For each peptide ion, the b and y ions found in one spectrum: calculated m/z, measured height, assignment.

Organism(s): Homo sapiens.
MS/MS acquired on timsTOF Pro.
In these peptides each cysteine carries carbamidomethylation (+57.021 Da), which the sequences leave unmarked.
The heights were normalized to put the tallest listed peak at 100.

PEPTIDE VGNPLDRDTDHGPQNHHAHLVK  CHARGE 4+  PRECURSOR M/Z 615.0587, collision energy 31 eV
271.140|33.3 = b3 / 421.243|41.1 = y7(2+) / 496.324|34.9 = y4 / 542.294|45.7 = y9(2+) / 567.361|26.0 = y5 / 596.304|31.0 = b6 /
610.786|3.9 = b11(2+) / 619.331|100.0 = y11(2+) / 639.297|12.8 = b12(2+) / 687.861|36.0 = y12(2+) / 704.420|21.7 = y6 / 795.898|31.0 = y14(2+) /
841.479|19.4 = y7 / 867.432|33.7 = b8 / 877.404|43.0 = b16(2+) / 955.522|14.3 = y8 / 1083.506|41.9 = b10

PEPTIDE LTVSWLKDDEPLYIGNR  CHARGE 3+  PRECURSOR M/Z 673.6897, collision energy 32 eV
346.183|41.9 = y3 / 416.737|52.0 = y7(2+) / 459.267|48.4 = y4 / 587.319|28.3 = b5 / 622.331|37.6 = y5 / 660.333|39.9 = y11(2+) /
716.875|50.0 = y12(2+) / 735.415|12.4 = y6 / 809.915|100.0 = y13(2+) / 832.468|22.5 = y7 / 853.431|39.9 = y14(2+) / 902.965|35.3 = y15(2+) /
953.489|23.6 = y16(2+) / 961.510|25.6 = y8 / 1187.594|42.2 = b10 / 1191.564|31.8 = y10

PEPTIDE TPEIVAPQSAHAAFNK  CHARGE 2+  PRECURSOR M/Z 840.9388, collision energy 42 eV
328.150|64.6 = b3 / 408.224|15.4 = y3 / 441.234|53.0 = b4 / 540.303|28.2 = b5 / 550.298|34.6 = y5 / 611.340|100.0 = b6 /
687.357|39.7 = y6 / 845.426|37.6 = y8 / 1070.538|38.9 = y10 / 1131.579|23.9 = b11 / 1141.575|29.5 = y11 / 1240.643|20.5 = y12

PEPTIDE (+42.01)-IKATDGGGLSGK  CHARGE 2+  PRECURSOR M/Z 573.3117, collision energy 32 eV
284.197|65.4 = b2 / 291.166|45.0 = y3 / 456.282|61.0 = b4 / 690.342|100.0 = y8 / 791.389|67.6 = y9 / 862.427|49.4 = y10

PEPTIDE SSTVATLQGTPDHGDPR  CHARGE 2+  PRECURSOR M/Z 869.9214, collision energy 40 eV
272.172|100.0 = y2 / 375.187|46.9 = b4 / 446.225|64.8 = b5 / 547.272|46.1 = b6 / 581.279|70.3 = y5 / 788.415|60.9 = b8 /
793.359|14.8 = y7 / 894.406|69.5 = y8 / 946.484|41.4 = b10 / 951.428|75.8 = y9 / 1079.486|70.3 = y10 / 1192.571|30.5 = y11 /
1295.623|75.0 = b13

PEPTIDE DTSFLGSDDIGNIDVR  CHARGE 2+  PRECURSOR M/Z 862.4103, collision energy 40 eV
274.187|27.0 = y2 / 304.114|23.8 = b3 / 389.214|100.0 = y3 / 451.182|88.1 = b4 / 502.298|44.3 = y4 / 564.266|82.2 = b5 /
616.341|40.0 = y5 / 621.288|50.3 = b6 / 673.363|76.2 = y6 / 708.320|85.4 = b7 / 786.447|37.3 = y7 / 823.347|46.5 = b8 /
901.474|44.3 = y8 / 938.374|53.5 = b9 / 1016.501|39.5 = y9 / 1103.533|62.2 = y10 / 1160.554|57.3 = y11 / 1222.522|11.4 = b12 /
1273.638|60.5 = y12

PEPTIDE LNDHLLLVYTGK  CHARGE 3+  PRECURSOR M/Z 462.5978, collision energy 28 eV
228.134|38.9 = b2 / 305.182|35.5 = y3 / 343.161|40.0 = b3 / 410.240|13.0 = b7(2+) / 468.245|100.0 = y4 / 480.220|33.3 = b4 /
541.306|31.9 = b9(2+) / 567.314|46.7 = y5 / 579.830|34.4 = y10(2+) / 593.304|38.5 = b5 / 680.398|29.2 = y6 / 706.388|55.2 = b6 /
793.482|29.2 = y7 / 819.472|34.4 = b7 / 906.566|40.7 = y8 / 918.541|25.2 = b8

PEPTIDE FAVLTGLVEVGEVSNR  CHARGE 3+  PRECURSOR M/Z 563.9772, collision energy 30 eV
318.181|72.6 = b3 / 376.194|99.3 = y3 / 431.265|87.7 = b4 / 475.262|49.3 = y4 / 532.313|43.1 = b5 / 589.334|61.6 = b6 /
661.326|100.0 = y6 / 702.419|76.0 = b7 / 760.395|50.7 = y7 / 801.487|37.7 = b8 / 889.437|6.2 = y8 / 930.529|33.6 = b9 /
988.506|58.2 = y9

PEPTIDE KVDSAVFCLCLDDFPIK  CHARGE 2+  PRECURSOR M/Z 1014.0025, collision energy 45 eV
357.250|50.0 = y3 / 501.267|100.0 = b5 / 504.318|56.7 = y4 / 600.335|38.7 = b6 / 619.345|46.7 = y5 / 747.404|55.3 = b7 /
907.434|56.7 = b8 / 1007.487|74.0 = y8 / 1020.518|43.3 = b9 / 1120.571|37.3 = y9 / 1427.670|34.0 = y11

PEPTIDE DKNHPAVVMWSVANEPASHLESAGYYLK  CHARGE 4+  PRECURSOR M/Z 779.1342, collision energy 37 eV
260.197|55.9 = y2 / 495.231|43.6 = b4 / 496.753|59.8 = b9(2+) / 589.792|57.0 = b10(2+) / 643.345|60.9 = y5 / 663.321|41.9 = b6 /
669.838|44.1 = y12(2+) / 714.382|40.8 = y6 / 718.361|25.7 = b13(2+) / 718.364|75.4 = y13(2+) / 762.389|49.7 = b7 / 782.886|54.2 = y14(2+) /
801.414|25.1 = y7 / 839.904|69.8 = b15(2+) / 839.907|56.4 = y15(2+) / 861.458|88.8 = b8 / 875.426|79.3 = y16(2+) / 924.960|52.0 = y17(2+) /
930.457|36.3 = y8 / 968.476|100.0 = y18(2+) / 992.498|55.3 = b9 / 1035.994|42.5 = b19(2+) / 1043.541|32.4 = y9 / 1061.516|21.8 = y19(2+) /
1176.570|26.8 = y21(2+) / 1264.603|36.9 = b24(2+) / 1265.609|39.1 = b11 / 1435.722|5.0 = y13

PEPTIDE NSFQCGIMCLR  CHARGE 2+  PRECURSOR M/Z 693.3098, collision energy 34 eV
202.082|100.0 = b2 / 579.274|35.3 = y4 / 692.358|42.2 = y5 / 694.261|67.6 = b6 / 749.380|40.5 = y6 / 909.410|69.9 = y7 /
1037.469|56.1 = y8 / 1184.537|37.0 = y9

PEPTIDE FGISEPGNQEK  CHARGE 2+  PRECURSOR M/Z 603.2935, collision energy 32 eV
318.181|100.0 = b3 / 518.257|39.2 = y4 / 575.278|10.8 = y5 / 672.331|63.7 = y6 / 801.374|91.2 = y7 / 888.406|82.4 = y8 /
930.432|55.9 = b9 / 1059.474|73.5 = b10

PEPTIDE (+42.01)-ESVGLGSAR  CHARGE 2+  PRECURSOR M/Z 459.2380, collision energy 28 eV
390.210|76.2 = y4 / 415.182|57.1 = b4 / 503.294|100.0 = y5 / 560.315|66.0 = y6 / 672.320|54.4 = b7 / 743.357|26.5 = b8 /
746.416|43.5 = y8

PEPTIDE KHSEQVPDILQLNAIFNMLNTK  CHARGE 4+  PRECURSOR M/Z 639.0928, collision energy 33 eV
353.193|59.7 = b3 / 362.203|57.6 = y3 / 461.225|100.0 = b8(2+) / 475.287|54.0 = y4 / 517.767|84.9 = b9(2+) / 574.309|77.7 = b10(2+) /
606.328|100.0 = y5 / 610.294|95.7 = b5 / 638.338|59.0 = b11(2+) / 709.363|63.3 = b6 / 720.371|30.2 = y6 / 806.416|56.1 = b7 /
867.439|84.2 = y7 / 921.442|64.0 = b8 / 980.523|57.6 = y8 / 1034.526|13.0 = b9 / 1147.611|32.4 = b10 / 1275.669|46.8 = b11